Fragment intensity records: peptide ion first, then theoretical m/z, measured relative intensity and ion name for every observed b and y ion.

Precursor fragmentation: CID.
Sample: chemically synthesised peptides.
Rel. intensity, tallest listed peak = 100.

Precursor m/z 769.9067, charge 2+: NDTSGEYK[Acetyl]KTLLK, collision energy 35
[230.077] 2 = b2
[260.197] 8 = y2
[331.125] 5 = b3
[373.281] 4 = y3
[386.768] 1 = y6(2+)
[418.157] 1 = b4
[468.300] 2 = y7(2+)
[469.199] 2 = b8(2+)
[474.329] 15 = y4
[475.178] 2 = b5
[532.821] 4 = y8(2+)
[561.332] 7 = y9(2+)
[583.770] 4 = b10(2+)
[602.424] 9 = y5
[604.221] 5 = b6
[604.848] 21 = y10(2+)
[640.312] 8 = b11(2+)
[655.372] 100 = y11(2+)
[696.854] 6 = b12(2+)
[712.885] 15 = y12(2+)
[772.529] 1 = y6
[935.592] 23 = y7
[937.390] 8 = b8
[1064.635] 8 = y8
[1065.485] 5 = b9
[1121.656] 23 = y9
[1166.532] 7 = b10
[1208.688] 26 = y10
[1279.616] 14 = b11
[1309.736] 6 = y11
[1392.701] 18 = b12

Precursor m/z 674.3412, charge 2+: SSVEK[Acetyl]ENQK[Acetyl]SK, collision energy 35
[234.145] 23 = y2
[274.140] 4 = b3
[403.182] 17 = b4
[404.250] 45 = y3
[473.254] 14 = y7(2+)
[532.309] 34 = y4
[537.775] 33 = y8(2+)
[573.288] 30 = b5
[587.309] 81 = y9(2+)
[601.288] 2 = b10(2+)
[630.825] 8 = y10(2+)
[646.352] 79 = y5
[702.330] 20 = b6
[775.394] 100 = y6
[816.373] 18 = b7
[944.432] 20 = b8
[945.500] 81 = y7
[1074.543] 36 = y8
[1114.537] 41 = b9
[1173.611] 3 = y9
[1201.570] 23 = b10

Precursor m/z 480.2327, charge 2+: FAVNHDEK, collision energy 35
[219.113] 21 = b2
[276.155] 48 = y2
[318.181] 1 = b3
[371.180] 31 = y6(2+)
[391.182] 6 = y3
[407.180] 26 = b7(2+)
[432.224] 2 = b4
[528.241] 9 = y4
[569.283] 3 = b5
[642.284] 34 = y5
[684.310] 100 = b6
[741.353] 36 = y6
[812.390] 4 = y7
[813.353] 12 = b7

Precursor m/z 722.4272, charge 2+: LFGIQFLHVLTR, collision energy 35
[261.160] 10 = b2
[276.167] 8 = y2
[318.181] 24 = b3
[389.251] 24 = y3
[431.265] 8 = b4
[443.269] 3 = y7(2+)
[478.771] 2 = b8(2+)
[488.319] 30 = y4
[507.298] 8 = y8(2+)
[528.305] 1 = b9(2+)
[559.324] 10 = b5
[563.840] 8 = y9(2+)
[584.847] 2 = b10(2+)
[592.351] 100 = y10(2+)
[625.378] 67 = y5
[635.371] 2 = b11(2+)
[665.885] 37 = y11(2+)
[706.392] 19 = b6
[738.462] 43 = y6
[819.476] 11 = b7
[885.531] 58 = y7
[956.535] 19 = b8
[1013.589] 76 = y8
[1055.604] 23 = b9
[1126.673] 4 = y9
[1168.688] 9 = b10
[1183.695] 17 = y10
[1269.735] 5 = b11

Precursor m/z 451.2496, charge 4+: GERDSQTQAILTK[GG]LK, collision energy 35
[130.602] 1 = y2(2+)
[147.113] 5 = y1
[187.071] 5 = b2
[229.603] 2 = b4(2+)
[251.671] 3 = y3(2+)
[260.197] 33 = y2
[273.119] 3 = b5(2+)
[277.188] 2 = y6(3+)
[300.867] 4 = y7(3+)
[302.195] 31 = y4(2+)
[337.149] 19 = b6(2+)
[343.172] 4 = b3
[358.737] 49 = y5(2+)
[377.236] 13 = y9(3+)
[387.672] 12 = b7(2+)
[415.279] 9 = y6(2+)
[419.922] 2 = y10(3+)
[458.199] 7 = b4
[487.220] 93 = b9(2+)
[502.335] 42 = y3
[514.827] 16 = y8(2+)
[539.309] 9 = y13(3+)
[543.762] 100 = b10(2+)
[545.231] 20 = b5
[552.629] 18 = b14(3+)
[565.351] 30 = y9(2+)
[582.323] 8 = y14(3+)
[600.304] 27 = b11(2+)
[603.382] 93 = y4
[629.380] 3 = y10(2+)
[650.828] 6 = b12(2+)
[672.896] 1 = y11(2+)
[673.290] 9 = b6
[716.466] 64 = y5
[730.409] 1 = y12(2+)
[771.897] 3 = b13(2+)
[774.338] 1 = b7
[829.551] 1 = y6
[900.588] 3 = y7
[973.433] 3 = b9

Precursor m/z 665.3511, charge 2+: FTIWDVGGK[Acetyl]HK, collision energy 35
[249.123] 9 = b2
[284.172] 7 = y2
[284.664] 4 = y5(2+)
[334.198] 2 = y6(2+)
[362.207] 15 = b3
[391.711] 1 = y7(2+)
[454.277] 5 = y3
[484.751] 29 = y8(2+)
[511.299] 16 = y4
[541.293] 81 = y9(2+)
[548.287] 12 = b4
[568.320] 77 = y5
[591.817] 17 = y10(2+)
[592.298] 10 = b10(2+)
[667.389] 3 = y6
[762.382] 5 = b6
[782.416] 81 = y7
[819.404] 3 = b7
[876.425] 1 = b8
[968.495] 100 = y8
[1046.531] 4 = b9
[1081.579] 21 = y9
[1182.627] 2 = y10
[1183.589] 13 = b10

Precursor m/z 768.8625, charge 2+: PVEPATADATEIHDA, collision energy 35
[326.171] 16 = b3
[342.141] 23 = y3
[423.224] 2 = b4
[455.225] 14 = y4
[494.261] 2 = b5
[584.267] 10 = y5
[595.309] 6 = b6
[666.346] 42 = b7
[685.315] 17 = y6
[720.336] 1 = y14(2+)
[724.339] 100 = b14(2+)
[756.352] 15 = y7
[781.373] 14 = b8
[852.410] 6 = b9
[871.379] 25 = y8
[942.416] 14 = y9
[953.457] 5 = b10
[1043.464] 12 = y10
[1082.500] 21 = b11
[1195.584] 31 = b12

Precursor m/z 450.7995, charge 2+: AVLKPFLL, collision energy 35
[132.102] 8 = y1
[171.113] 25 = b2
[245.186] 4 = y2
[284.197] 7 = b3
[365.747] 5 = y6(2+)
[385.252] 18 = b7(2+)
[412.292] 4 = b4
[415.281] 3 = y7(2+)
[489.307] 10 = y4
[617.402] 14 = y5
[656.413] 10 = b6
[730.486] 100 = y6
[769.497] 84 = b7

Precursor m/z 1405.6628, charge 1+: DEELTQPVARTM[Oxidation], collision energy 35
[690.360] 2 = y6
[716.310] 1 = b6
[818.419] 2 = y7
[912.431] 2 = b8
[919.467] 2 = y8
[983.468] 2 = b9
[1032.551] 20 = y9
[1139.569] 15 = b10
[1161.593] 24 = y10
[1240.617] 23 = b11
[1290.636] 100 = y11

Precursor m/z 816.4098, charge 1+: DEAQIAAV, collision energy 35
[245.077] 1 = b2
[316.114] 4 = b3
[444.173] 7 = b4
[501.303] 2 = y5
[557.257] 23 = b5
[572.340] 2 = y6
[628.294] 44 = b6
[699.331] 100 = b7

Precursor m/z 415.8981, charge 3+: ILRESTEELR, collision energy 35
[175.119] 29 = y1
[209.126] 2 = y3(2+)
[227.175] 16 = b2
[256.663] 2 = b4(2+)
[273.648] 4 = y4(2+)
[288.203] 40 = y2
[300.179] 4 = b5(2+)
[324.172] 13 = y5(2+)
[350.703] 9 = b6(2+)
[367.688] 2 = y6(2+)
[383.277] 9 = b3
[479.746] 7 = b8(2+)
[510.259] 100 = y8(2+)
[512.319] 7 = b4
[536.288] 2 = b9(2+)
[546.288] 58 = y4
[566.801] 80 = y9(2+)
[599.351] 11 = b5
[647.336] 7 = y5
[700.399] 16 = b6
[829.441] 2 = b7

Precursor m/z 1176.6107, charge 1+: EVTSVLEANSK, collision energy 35
[330.166] 1 = b3
[348.188] 9 = y3
[417.198] 3 = b4
[419.225] 70 = y4
[516.266] 15 = b5
[548.267] 72 = y5
[629.350] 15 = b6
[661.352] 100 = y6
[758.393] 22 = b7
[760.420] 34 = y7
[829.430] 31 = b8
[847.452] 51 = y8
[943.473] 12 = b9
[948.500] 63 = y9
[1030.505] 36 = b10
[1047.568] 22 = y10

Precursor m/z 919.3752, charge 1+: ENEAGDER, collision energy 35
[304.162] 100 = y2
[373.135] 4 = b3
[476.210] 1 = y4
[547.247] 41 = y5
[676.290] 8 = y6
[790.333] 64 = y7